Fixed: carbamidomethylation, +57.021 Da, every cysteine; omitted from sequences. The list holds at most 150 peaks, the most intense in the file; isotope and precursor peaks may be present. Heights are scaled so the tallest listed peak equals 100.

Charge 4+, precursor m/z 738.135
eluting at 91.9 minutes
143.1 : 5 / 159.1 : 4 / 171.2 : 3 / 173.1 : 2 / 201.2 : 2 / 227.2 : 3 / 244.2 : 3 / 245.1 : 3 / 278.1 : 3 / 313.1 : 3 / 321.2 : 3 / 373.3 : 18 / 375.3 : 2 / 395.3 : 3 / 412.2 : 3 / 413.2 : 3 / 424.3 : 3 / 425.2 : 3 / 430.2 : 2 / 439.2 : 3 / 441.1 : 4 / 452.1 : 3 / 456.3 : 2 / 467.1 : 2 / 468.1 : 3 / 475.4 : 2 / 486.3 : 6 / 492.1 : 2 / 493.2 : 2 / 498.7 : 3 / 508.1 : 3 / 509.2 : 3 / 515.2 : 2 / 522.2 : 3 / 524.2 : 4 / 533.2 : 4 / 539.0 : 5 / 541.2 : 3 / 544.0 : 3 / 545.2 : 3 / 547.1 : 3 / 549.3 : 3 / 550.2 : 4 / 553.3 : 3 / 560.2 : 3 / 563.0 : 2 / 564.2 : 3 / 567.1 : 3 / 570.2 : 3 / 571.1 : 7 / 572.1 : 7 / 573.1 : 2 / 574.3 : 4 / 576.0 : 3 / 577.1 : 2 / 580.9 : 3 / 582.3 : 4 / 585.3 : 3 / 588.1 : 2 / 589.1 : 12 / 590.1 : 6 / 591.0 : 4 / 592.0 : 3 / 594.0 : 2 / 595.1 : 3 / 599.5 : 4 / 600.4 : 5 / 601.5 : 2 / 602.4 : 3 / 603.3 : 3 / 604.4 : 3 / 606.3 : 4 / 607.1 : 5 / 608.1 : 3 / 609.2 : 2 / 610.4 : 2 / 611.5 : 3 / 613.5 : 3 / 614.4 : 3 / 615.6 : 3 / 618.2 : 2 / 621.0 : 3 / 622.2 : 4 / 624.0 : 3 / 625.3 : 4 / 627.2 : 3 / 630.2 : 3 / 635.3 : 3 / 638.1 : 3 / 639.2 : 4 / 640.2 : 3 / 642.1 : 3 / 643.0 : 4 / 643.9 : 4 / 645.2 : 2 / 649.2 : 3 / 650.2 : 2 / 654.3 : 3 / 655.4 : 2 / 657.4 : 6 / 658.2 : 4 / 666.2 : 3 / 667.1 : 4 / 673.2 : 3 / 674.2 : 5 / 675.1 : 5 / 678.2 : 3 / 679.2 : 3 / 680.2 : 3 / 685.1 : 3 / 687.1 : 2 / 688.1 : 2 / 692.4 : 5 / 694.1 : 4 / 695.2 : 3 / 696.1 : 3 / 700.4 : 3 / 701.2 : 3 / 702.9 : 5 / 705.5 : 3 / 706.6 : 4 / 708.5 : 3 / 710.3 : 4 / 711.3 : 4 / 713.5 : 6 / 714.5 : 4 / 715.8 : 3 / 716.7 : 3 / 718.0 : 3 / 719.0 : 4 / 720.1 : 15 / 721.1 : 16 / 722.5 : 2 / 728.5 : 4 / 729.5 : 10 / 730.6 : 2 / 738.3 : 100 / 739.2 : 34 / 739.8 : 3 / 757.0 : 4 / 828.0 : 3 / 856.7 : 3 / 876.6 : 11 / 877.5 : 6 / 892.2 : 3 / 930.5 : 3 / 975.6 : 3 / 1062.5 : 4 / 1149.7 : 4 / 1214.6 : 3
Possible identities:
1. AVDQSVLLM[Oxidation]KP[Oxidation]DAELSASSVYNLLPEK - toss-up
Neutral mass: 2948.511 Da
Fragment annotation: 373.3 [y3]; 876.6 [y7]; 486.3 [y4]; 877.5 [y7 M+1]; 600.4 [b6]; 599.5 [y5]; 582.3 [b6-18]; 1149.7 [y10]; 171.2 [b2]; 1214.6 [b11]; 975.6 [y8]; 601.5 [b6 M+1]

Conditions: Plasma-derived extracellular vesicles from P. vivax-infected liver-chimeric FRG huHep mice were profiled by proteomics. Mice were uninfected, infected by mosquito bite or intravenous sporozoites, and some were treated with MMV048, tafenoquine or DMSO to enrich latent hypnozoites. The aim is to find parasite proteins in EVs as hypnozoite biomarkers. Sample details: material: plasma extracellular vesicles. Proteins were cut into peptides with trypsin. Instrument = Orbitrap Fusion Lumos; fragmentation = HCD. Fragment tolerance: 0.5 m/z.